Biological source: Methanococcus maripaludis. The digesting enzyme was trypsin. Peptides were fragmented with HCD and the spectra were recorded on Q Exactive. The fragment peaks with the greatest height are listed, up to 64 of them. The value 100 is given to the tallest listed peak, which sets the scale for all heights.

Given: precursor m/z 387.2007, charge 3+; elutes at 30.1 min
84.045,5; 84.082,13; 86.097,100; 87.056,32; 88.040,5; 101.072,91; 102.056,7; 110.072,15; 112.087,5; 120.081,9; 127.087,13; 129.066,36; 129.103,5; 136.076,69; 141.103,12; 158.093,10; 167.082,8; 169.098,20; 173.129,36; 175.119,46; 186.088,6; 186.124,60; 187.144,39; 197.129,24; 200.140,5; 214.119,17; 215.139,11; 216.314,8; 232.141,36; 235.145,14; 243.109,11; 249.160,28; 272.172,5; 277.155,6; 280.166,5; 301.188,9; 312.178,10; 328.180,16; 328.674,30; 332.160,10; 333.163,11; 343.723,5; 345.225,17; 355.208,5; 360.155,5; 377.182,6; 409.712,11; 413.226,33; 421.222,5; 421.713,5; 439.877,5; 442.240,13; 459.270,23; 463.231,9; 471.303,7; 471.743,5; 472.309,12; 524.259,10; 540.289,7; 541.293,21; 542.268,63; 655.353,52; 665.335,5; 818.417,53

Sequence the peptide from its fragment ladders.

The neutral mass is 1158.580 Da for the 3+ precursor at m/z 387.2007.

The y-ion series, read from the C-terminus, with a start of 19.018 (water plus a proton):
y1 175.119: +156.101 = R
y2 312.178: +137.059 = H
y3 413.226: +101.048 = T
y4 542.268: +129.042 = E
y5 655.353: +113.085 = L/I
y6 818.417: +163.064 = Y
From the last y ion to the whole peptide (MH+): 341.17 = an unassigned stretch

b ladder from the N-terminus, baseline proton = 1.007:
b? 129.066: +128.059 = a gap, perhaps Q, or A + G
b? 243.109: +114.043 = N

b 243.109 plus y 818.417 differs from the neutral mass plus two protons by 99.07 = V

That gives [128.059]NVYLETHR; these steps do not settle the rest. L = Leu or Ile.

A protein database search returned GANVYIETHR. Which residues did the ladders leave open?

GA accounts for the 128.059 gap (calc. 128.059).
Peptide mass: 1158.578 Da (calculated).

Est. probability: 0.99
Ions assigned: {"84.045": "imm E-H2O", "86.097": "imm L/I", "87.056": "imm N", "101.072": "a2", "102.056": "imm E", "110.072": "imm H", "112.087": "imm R-NH3", "129.066": "b2", "136.076": "imm Y", "158.093": "y1-NH3", "175.119": "y1", "186.088": "internal-AN", "186.124": "internal-NV-CO", "214.119": "internal-NV", "243.109": "b3", "249.160": "internal-YI-CO", "277.155": "internal-YI", "312.178": "y2", "328.180": "y5 2+", "377.182": "internal-NVY", "409.712": "y6 2+", "413.226": "y3", "524.259": "y4-H2O", "542.268": "y4", "655.353": "y5", "818.417": "y6"}